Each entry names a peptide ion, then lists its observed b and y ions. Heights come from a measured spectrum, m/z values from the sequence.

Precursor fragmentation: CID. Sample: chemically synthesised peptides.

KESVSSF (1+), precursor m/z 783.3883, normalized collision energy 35
[253.118]=0.05 = y2
[258.145]=0.44 = b2
[340.150]=0.28 = y3
[345.177]=0.49 = b3
[439.219]=0.01 = y4
[444.245]=0.86 = b4
[526.251]=0.15 = y5
[531.277]=0.56 = b5
[618.309]=1.00 = b6
[655.293]=0.25 = y6

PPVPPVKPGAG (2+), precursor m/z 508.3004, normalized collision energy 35
[195.113]=0.04 = b2
[294.181]=0.30 = b3
[301.151]=0.14 = y4
[313.187]=0.04 = y7++
[361.713]=0.71 = y8++
[391.234]=0.05 = b4
[406.755]=0.02 = b8++
[411.248]=0.02 = y9++
[429.246]=0.04 = y5
[435.266]=0.05 = b9++
[459.774]=0.08 = y10++
[470.784]=0.10 = b10++
[488.287]=0.09 = b5
[528.314]=0.02 = y6
[587.355]=0.09 = b6
[625.367]=0.17 = y7
[715.450]=0.23 = b7
[722.420]=1.00 = y8
[821.488]=0.09 = y9
[918.541]=0.06 = y10

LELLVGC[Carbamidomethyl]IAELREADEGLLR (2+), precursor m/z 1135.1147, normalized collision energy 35
[356.218]=0.02 = b3
[401.287]=0.01 = y3
[458.309]=0.23 = y4
[469.302]=0.03 = b4
[568.370]=0.01 = b5
[586.325]=0.08 = y10++
[587.351]=0.90 = y5
[625.392]=0.01 = b6
[684.389]=0.02 = b12++
[686.365]=0.03 = y12++
[702.378]=0.05 = y6
[742.907]=0.03 = y13++
[748.911]=0.02 = b13++
[773.415]=0.11 = y7
[784.429]=0.02 = b14++
[785.423]=0.04 = b7
[822.922]=0.03 = y14++
[851.433]=0.05 = y15++
[898.507]=0.03 = b8
[900.967]=0.03 = y16++
[902.458]=0.10 = y8
[906.464]=0.02 = b16++
[934.975]=0.02 = b17++
[957.509]=0.05 = y17++
[969.544]=0.04 = b9
[991.517]=0.03 = b18++
[1014.051]=0.62 = y18++
[1048.059]=0.01 = b19++
[1058.559]=0.04 = y9
[1078.573]=0.10 = y19++
[1098.586]=0.05 = b10
[1171.643]=0.15 = y10
[1211.670]=0.03 = b11
[1300.686]=0.02 = y11
[1367.771]=0.04 = b12
[1371.723]=0.04 = y12
[1484.807]=0.02 = y13
[1496.814]=0.07 = b13
[1567.851]=0.05 = b14
[1682.878]=1.00 = b15
[1701.859]=0.02 = y15
[1811.921]=0.12 = b16
[1982.026]=0.02 = b18

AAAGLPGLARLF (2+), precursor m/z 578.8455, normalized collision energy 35
[271.140]=0.03 = b4
[279.170]=0.02 = y2
[384.224]=0.37 = b5
[387.237]=0.06 = y7++
[435.271]=0.03 = y3
[439.764]=0.05 = b10++
[443.779]=0.02 = y8++
[481.277]=0.01 = b6
[496.306]=0.08 = b11++
[506.309]=0.06 = y4
[507.808]=0.07 = y10++
[538.298]=0.02 = b7
[543.327]=0.02 = y11++
[651.382]=0.04 = b8
[676.414]=0.03 = y6
[722.420]=0.02 = b9
[773.467]=1.00 = y7
[878.521]=0.05 = b10
[886.551]=0.01 = y8
[943.572]=0.03 = y9
[991.605]=0.01 = b11

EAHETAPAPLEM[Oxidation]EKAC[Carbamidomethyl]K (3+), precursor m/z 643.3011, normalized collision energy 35
[307.143]=0.07 = y2
[320.140]=0.15 = b6++
[338.146]=0.11 = b3
[378.181]=0.11 = y3
[391.680]=0.07 = y6++
[452.712]=0.07 = b9++
[467.188]=0.15 = b4
[506.276]=0.11 = y4
[561.270]=1.00 = y9++
[568.236]=0.07 = b5
[635.318]=0.07 = y5
[645.315]=0.07 = y11++
[680.834]=0.48 = y12++
[731.357]=0.96 = y13++
[782.354]=0.11 = y6
[795.879]=0.74 = y14++
[807.363]=0.19 = b8
[811.380]=0.04 = b15++
[864.408]=0.07 = y15++
[891.395]=0.19 = b16++
[911.396]=0.15 = y7
[1024.480]=0.04 = y8
[1121.533]=0.07 = y9

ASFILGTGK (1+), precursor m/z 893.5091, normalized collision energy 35
[305.182]=0.20 = y3
[306.145]=0.09 = b3
[362.203]=0.79 = y4
[419.229]=0.32 = b4
[475.287]=1.00 = y5
[532.313]=0.26 = b5
[588.372]=0.41 = y6
[589.334]=0.12 = b6
[690.382]=0.18 = b7
[735.440]=0.32 = y7
[747.404]=0.16 = b8
[822.472]=0.06 = y8

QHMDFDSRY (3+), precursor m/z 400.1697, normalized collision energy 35
[182.081]=0.21 = y1
[199.086]=0.02 = b3++
[213.111]=0.08 = y3++
[256.600]=0.12 = b4++
[266.125]=0.04 = b2
[270.624]=0.32 = y4++
[330.134]=0.35 = b5++
[338.182]=0.17 = y2
[344.158]=0.50 = y5++
[387.647]=0.78 = b6++
[425.214]=1.00 = y3
[431.163]=0.02 = b7++
[467.192]=0.87 = y7++
[509.214]=0.22 = b8++
[512.192]=0.34 = b4
[535.722]=0.02 = y8++
[540.241]=0.88 = y4
[659.261]=0.14 = b5
[687.310]=0.09 = y5

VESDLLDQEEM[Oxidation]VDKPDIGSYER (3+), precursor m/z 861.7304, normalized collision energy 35
[304.162]=0.01 = y2
[316.150]=0.02 = b3
[431.177]=0.03 = b4
[467.225]=0.01 = y3
[468.725]=0.03 = y8++
[532.772]=0.05 = y9++
[544.261]=0.08 = b5
[554.257]=0.02 = y4
[590.286]=0.06 = y10++
[611.278]=0.07 = y5
[639.820]=0.07 = y11++
[657.345]=0.09 = b6
[713.338]=0.09 = y12++
[724.362]=0.09 = y6
[772.372]=0.07 = b7
[777.859]=0.13 = y13++
[824.375]=0.08 = b14++
[839.389]=0.07 = y7
[842.380]=0.10 = y14++
[872.901]=0.01 = b15++
[900.431]=0.04 = b8
[906.409]=0.18 = y15++
[930.414]=0.04 = b16++
[936.442]=0.17 = y8
[963.923]=0.77 = y16++
[986.956]=0.02 = b17++
[1015.467]=0.02 = b18++
[1020.465]=0.59 = y17++
[1029.474]=0.04 = b9
[1058.983]=0.02 = b19++
[1064.537]=0.05 = y9
[1077.007]=0.15 = y18++
[1134.521]=0.13 = y19++
[1140.515]=0.03 = b20++
[1158.516]=0.01 = b10
[1178.036]=1.00 = y20++
[1179.564]=0.09 = y10
[1205.036]=0.01 = b21++
[1242.558]=0.04 = y21++
[1305.552]=0.03 = b11
[1404.620]=0.05 = b12
[1519.647]=0.02 = b13

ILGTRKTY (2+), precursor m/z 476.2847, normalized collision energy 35
[182.081]=0.16 = y1
[227.175]=0.09 = b2
[283.129]=0.05 = y2
[284.197]=0.02 = b3
[363.201]=0.22 = y6++
[385.748]=1.00 = b7++
[411.224]=0.08 = y3
[419.743]=0.27 = y7++
[541.346]=0.02 = b5
[567.325]=0.05 = y4
[668.373]=0.03 = y5
[669.441]=0.11 = b6
[725.394]=0.53 = y6
[770.488]=0.11 = b7
[838.478]=0.05 = y7

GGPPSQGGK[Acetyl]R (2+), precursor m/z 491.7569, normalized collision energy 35
[175.119]=0.01 = y1
[212.103]=0.02 = b3
[309.156]=0.01 = b4
[345.224]=0.01 = y2
[396.188]=0.02 = b5
[402.246]=0.02 = y3
[434.735]=1.00 = y8++
[459.267]=0.12 = y4
[463.246]=0.01 = y9++
[524.246]=0.05 = b6
[587.326]=0.03 = y5
[638.289]=0.01 = b8
[674.358]=0.03 = y6
[771.411]=0.11 = y7
[808.395]=0.01 = b9

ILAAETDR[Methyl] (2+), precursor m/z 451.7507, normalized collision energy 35
[189.135]=0.02 = y1
[227.175]=0.53 = b2
[298.213]=0.17 = b3
[304.162]=0.03 = y2
[338.667]=0.04 = y6++
[369.250]=0.09 = b4
[395.209]=0.05 = y7++
[405.209]=0.12 = y3
[498.292]=0.06 = b5
[534.252]=0.22 = y4
[599.340]=0.01 = b6
[605.289]=0.30 = y5
[676.326]=1.00 = y6
[714.367]=0.02 = b7
[789.410]=0.06 = y7